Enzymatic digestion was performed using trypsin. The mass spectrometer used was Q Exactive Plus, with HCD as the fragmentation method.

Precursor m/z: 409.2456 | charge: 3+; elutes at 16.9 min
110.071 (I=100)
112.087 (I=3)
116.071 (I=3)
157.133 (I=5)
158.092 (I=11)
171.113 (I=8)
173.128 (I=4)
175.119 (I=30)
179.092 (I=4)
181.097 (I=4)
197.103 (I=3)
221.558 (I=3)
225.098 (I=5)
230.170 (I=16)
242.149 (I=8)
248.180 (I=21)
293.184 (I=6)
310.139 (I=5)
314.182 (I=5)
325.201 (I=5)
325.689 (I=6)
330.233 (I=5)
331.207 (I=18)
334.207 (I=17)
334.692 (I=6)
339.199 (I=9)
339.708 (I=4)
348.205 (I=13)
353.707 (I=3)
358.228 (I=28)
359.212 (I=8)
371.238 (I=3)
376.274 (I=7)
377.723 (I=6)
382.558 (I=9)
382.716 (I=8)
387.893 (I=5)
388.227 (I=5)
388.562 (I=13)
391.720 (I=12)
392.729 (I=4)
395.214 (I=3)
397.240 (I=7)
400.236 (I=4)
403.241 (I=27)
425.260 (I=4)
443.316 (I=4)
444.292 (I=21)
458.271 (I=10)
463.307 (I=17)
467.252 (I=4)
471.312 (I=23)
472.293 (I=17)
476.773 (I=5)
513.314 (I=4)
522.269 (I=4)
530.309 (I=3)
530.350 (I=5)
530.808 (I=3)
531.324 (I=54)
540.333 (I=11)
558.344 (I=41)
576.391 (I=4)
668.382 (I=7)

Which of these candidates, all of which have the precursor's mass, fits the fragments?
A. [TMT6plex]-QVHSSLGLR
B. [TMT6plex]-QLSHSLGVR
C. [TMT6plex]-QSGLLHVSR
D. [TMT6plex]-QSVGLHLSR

Best fit: B
Matched b and y fragment ions: 2 for A, 12 for B, 2 for C and 2 for D.

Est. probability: 99%
Fragment assignments:
110.071,imm(H)
112.087,imm(R-NH3)
158.092,y1-NH3+
171.113,int LG
175.119,y1+
197.103,int SH-CO
225.098,int SH
230.170,cleaved tag
314.182,y3-NH3+
325.689,y6-H2O++
330.233,a1+
331.207,y3+
334.692,y6++
339.199,b4-H2O++
348.205,b4++
358.228,b1+
382.716,b5-H2O++
391.720,b5++
403.241,precursor-H2O+++
443.316,a2+
444.292,y4+
471.312,b2+
476.773,b7++
513.314,y5-H2O+
530.350,a3+
531.324,y5+
540.333,b3-H2O+
558.344,b3+
668.382,y6+